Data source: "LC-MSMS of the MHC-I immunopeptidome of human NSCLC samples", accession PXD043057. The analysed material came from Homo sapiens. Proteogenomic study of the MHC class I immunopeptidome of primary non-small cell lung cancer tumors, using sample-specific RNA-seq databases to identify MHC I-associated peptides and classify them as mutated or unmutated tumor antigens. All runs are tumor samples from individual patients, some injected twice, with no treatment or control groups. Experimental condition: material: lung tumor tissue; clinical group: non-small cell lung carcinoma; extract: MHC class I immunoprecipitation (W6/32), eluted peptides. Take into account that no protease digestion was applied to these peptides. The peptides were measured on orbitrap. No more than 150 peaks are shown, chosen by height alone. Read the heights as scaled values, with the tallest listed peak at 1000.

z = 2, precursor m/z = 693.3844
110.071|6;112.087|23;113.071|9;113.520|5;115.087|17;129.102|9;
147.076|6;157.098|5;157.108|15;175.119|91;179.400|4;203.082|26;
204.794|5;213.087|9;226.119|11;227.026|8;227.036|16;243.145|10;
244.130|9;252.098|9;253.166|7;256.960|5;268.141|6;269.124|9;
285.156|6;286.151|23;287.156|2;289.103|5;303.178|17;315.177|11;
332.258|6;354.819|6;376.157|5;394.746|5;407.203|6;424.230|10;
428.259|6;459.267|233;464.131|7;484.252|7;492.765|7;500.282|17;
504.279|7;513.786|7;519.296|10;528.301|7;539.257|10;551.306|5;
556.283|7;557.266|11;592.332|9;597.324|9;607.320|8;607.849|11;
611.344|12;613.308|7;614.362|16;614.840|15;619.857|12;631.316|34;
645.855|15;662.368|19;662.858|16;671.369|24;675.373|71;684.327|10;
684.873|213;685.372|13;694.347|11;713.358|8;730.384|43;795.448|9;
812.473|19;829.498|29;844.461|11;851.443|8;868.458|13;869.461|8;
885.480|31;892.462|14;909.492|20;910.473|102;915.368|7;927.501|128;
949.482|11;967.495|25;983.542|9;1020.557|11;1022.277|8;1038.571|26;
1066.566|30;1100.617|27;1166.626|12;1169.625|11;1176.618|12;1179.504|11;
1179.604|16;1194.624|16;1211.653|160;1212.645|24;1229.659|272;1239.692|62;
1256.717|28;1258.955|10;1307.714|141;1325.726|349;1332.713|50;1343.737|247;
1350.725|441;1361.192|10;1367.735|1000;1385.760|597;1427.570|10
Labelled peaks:
| m/z | ion |
|---|---|
| 112.087 | Imm-R-NH3 |
| 157.108 | y1-H2O |
| 175.119 | y1 |
| 213.087 | b2-H2O |
| 285.156 | int. GVQ |
| 286.151 | y2-NH3 |
| 287.156 | y2-NH3+i |
| 303.178 | y2 |
| 459.267 | y4 |
| 484.252 | b9-NH3(2+) |
| 492.765 | b9(2+) |
| 500.282 | b4 |
| 556.283 | y5-H2O |
| 557.266 | y5-NH3 |
| 597.324 | b11-H2O(2+) |
| 613.308 | y6-H2O |
| 619.857 | y11-H2O(2+) |
| 631.316 | y6 |
| 684.873 | precursor-NH3(2+) |
| 685.372 | precursor-NH3(2+)+i |
| 713.358 | y7-NH3 |
| 730.384 | y7 |
| 795.448 | b7-NH3 |
| 812.473 | b7 |
| 909.492 | b8-H2O |
| 910.473 | b8-NH3 |
| 927.501 | b8 |
| 967.495 | b9-NH3 |
| 1066.566 | b10-NH3 |
| 1194.624 | b11-NH3 |
| 1211.653 | b11 |
| 1239.692 | y11-NH3 |
| 1256.717 | y11 |
| 1385.760 | precursor |
Candidate sequences:
#1 ETLRRVGDGVQR	0.99
PTMs: none
Elemental formula: C56H100N22O19
Cleavages seen: 9 of 11
Neutral mass: 1384.754 Da